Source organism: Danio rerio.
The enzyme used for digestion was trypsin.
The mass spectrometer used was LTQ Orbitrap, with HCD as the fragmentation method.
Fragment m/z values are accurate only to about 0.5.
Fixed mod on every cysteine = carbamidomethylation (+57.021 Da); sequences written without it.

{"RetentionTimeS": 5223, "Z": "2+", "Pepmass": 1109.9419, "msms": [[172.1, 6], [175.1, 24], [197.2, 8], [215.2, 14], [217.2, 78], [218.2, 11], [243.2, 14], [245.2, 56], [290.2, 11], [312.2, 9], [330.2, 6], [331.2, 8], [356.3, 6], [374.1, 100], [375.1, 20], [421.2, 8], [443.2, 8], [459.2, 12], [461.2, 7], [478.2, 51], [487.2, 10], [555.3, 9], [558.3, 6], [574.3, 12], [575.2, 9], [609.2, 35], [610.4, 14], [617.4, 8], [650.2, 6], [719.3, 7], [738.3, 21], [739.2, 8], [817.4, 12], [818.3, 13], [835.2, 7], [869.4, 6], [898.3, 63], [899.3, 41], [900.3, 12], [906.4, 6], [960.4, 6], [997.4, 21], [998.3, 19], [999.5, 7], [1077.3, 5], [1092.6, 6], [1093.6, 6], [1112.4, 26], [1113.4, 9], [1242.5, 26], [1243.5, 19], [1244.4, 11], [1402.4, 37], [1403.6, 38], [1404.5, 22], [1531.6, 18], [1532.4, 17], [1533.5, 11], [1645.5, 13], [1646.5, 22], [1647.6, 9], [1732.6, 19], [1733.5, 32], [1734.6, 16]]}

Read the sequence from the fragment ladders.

Precursor at m/z 1109.9419 and 2+, hence neutral mass 2217.869 Da.

y series from the C-terminal end, starting value H2O + H+ (19.018):
y1 175.1: +156.1 = R
y2 290.2: +115.1 = D
y3 421.2: +131.0 = M
y4 478.2: +57.0 = G
y5 609.2: +131.0 = M
y6 738.3: +129.1 = E
y7 898.3: +160.0 = C(+57.02)
y8 997.4: +99.1 = V
y10 1242.5: +245.1 = a mass that would fit M + N
y11 1402.4: +159.9 = C(+57.02)
y12 1531.6: +129.2 = E
y13 1645.5: +113.9 = N
y14 1732.6: +87.1 = S
Last y ion to whole peptide (MH+): 486.3 = an unresolved gap

b ions: N-terminus first, starting mass one proton (1.007):
b2 245.2: +244.2 = a mass that would fit D + E, or F + P, or L/I + M, or M(+15.99) + P
b3 374.1: +128.9 = E
b4 487.2: +113.1 = L/I
b5 574.3: +87.1 = S
b7 817.4: +243.1 = a mass that would fit D + K/Q, or E + N, or G + W, or R + S

Reading, N- to C-terminus: (244.2 Da)ELSNEC(245.1 Da)VCEMGMDR (unresolved stretches are given as masses). L is written for L/I.

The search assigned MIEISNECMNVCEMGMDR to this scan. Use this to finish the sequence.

Gap 244.2 -> MI (244.125)
Gap 245.1 -> MN (245.083)
Total: 2217.866 Da calculated, 2217.869 Da from the precursor.

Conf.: secure
Fragment annotation: 175.1: y1, 217.2: a2, 245.2: b2, 290.2: y2, 356.3: b3-H2O, 374.1: b3, 375.1: b3 iso1, 421.2: y3, 459.2: a4, 461.2: y4-NH3, 478.2: y4, 487.2: b4, 574.3: b5, 609.2: y5, 610.4: y5 iso1, 738.3: y6, 739.2: y6 iso1, 817.4: b7, 898.3: y7, 899.3: y7 iso1, 960.4: b8-NH3, 997.4: y8, 1242.5: y10, 1243.5: y10 iso1, 1402.4: y11, 1403.6: y11 iso1, 1531.6: y12, 1532.4: y12 iso1, 1645.5: y13, 1732.6: y14